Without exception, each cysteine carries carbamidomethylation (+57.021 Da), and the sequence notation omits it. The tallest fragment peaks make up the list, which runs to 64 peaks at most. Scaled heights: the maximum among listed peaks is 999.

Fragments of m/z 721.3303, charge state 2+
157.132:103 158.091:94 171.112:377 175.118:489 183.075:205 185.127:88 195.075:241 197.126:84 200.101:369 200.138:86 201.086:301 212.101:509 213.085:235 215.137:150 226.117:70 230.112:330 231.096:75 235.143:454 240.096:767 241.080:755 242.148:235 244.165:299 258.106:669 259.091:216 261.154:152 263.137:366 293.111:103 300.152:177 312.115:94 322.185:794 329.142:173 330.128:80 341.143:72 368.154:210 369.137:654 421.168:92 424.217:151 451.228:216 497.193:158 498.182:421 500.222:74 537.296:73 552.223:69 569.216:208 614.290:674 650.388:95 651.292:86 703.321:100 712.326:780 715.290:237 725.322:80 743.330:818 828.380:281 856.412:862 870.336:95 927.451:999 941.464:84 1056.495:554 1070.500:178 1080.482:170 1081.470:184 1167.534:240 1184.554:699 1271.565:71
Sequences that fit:
1. QEQEALEYEFR: very strong, 99%
Modifications: none; Theoretical neutral mass: 1440.6521 Da; Error: -4.2 ppm; Explained intensity: 66%; Bonds covered: 9 of 10; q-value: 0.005; Cleavage: one end was not made by the enzyme
Peak assignments: {"internal-AL-CO": 157.132, "y(1)-NH3": 158.091, "y(1)": 175.118, "internal-EA-H2O": 183.075, "internal-AL": 185.127, "internal-EA": 201.086, "a(2)": 230.112, "b(2)-H2O": 240.096, "b(2)-NH3": 241.080, "b(2)": 258.106, "internal-EY": 293.111, "y(2)": 322.185, "internal-QEA": 329.142, "b(3)-H2O": 368.154, "b(3)-NH3": 369.137, "y(3)": 451.228, "b(4)-H2O": 497.193, "b(4)-NH3": 498.182, "b(5)-NH3": 569.216, "y(4)": 614.290, "precursor-H2O^2": 712.326, "y(5)-H2O": 725.322, "y(5)": 743.330, "y(6)": 856.412, "y(7)": 927.451, "y(8)": 1056.495, "y(9)-NH3": 1167.534, "y(9)": 1184.554}

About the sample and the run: Digestion of the proteins employed trypsin. The instrument in this experiment was Q Exactive.